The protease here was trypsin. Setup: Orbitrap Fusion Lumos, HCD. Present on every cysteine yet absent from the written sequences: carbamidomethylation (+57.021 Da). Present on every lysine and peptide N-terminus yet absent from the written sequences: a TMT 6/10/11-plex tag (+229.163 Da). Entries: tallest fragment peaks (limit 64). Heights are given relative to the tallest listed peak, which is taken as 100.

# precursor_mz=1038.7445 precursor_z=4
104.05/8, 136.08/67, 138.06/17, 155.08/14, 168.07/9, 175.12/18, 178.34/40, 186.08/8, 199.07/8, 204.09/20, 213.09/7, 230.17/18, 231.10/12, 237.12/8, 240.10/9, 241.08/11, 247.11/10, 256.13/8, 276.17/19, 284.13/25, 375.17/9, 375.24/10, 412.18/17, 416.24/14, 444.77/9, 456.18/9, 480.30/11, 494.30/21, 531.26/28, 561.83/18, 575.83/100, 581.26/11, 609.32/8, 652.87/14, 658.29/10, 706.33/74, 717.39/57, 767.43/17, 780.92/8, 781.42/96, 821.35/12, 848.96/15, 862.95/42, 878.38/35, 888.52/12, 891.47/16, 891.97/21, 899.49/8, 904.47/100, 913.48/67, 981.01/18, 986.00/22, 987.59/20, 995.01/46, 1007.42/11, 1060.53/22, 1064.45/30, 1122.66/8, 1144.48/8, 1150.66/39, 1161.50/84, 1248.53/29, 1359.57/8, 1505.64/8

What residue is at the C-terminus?
R, arginine.

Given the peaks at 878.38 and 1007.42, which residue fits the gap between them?
A residue mass of 129.04, that of glutamate (E), matches the observed gap of 129.04.

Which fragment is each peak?
575.83: b(6)(2+) | 904.47: b(12)-H2O(2+) | 781.42: b(10)(2+) | 1161.50: y(11) | 706.33: y(6) | 136.08: imm(Y) | 913.48: b(12)(2+) | 717.39: b(9)(2+) | 995.01: b(13)(2+) | 862.95: b(11)(2+) | 1150.66: b(6) | 878.38: y(8) | 1064.45: y(10) | 1248.53: y(12) | 531.26: b(3) | 284.13: int PGE | 986.00: b(13)-H2O(2+) | 1060.53: b(14)(2+) | 494.30: b(5)(2+) | 987.59: b(5) | 276.17: y(2) | 175.12: y(1) | 230.17: whole tag | 412.18: int PGEQ | 416.24: b(2) | 155.08: int PG | 652.87: b(8)(2+) | 888.52: b(4) | 821.35: y(7) | 231.10: int TE | 581.26: y(11)(2+) | 1007.42: y(9) | 375.24: y(3) | 456.18: int PGEGD | 444.77: b(4)(2+) | 1122.66: a(6) | 1359.57: y(13)-NH3 | 1144.48: y(11)-NH3 | 1505.64: y(14) | 104.05: imm(M) | 213.09: int TE-H2O

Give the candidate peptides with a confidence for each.
#1 ADDKVYPGEQYTYMLLATEEQSPGEGDGNCVTR - secure, 99%

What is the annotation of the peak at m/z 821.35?
The peak at m/z 821.35 is y(7): the last 7 residues (DGNCVTR), charge 1+.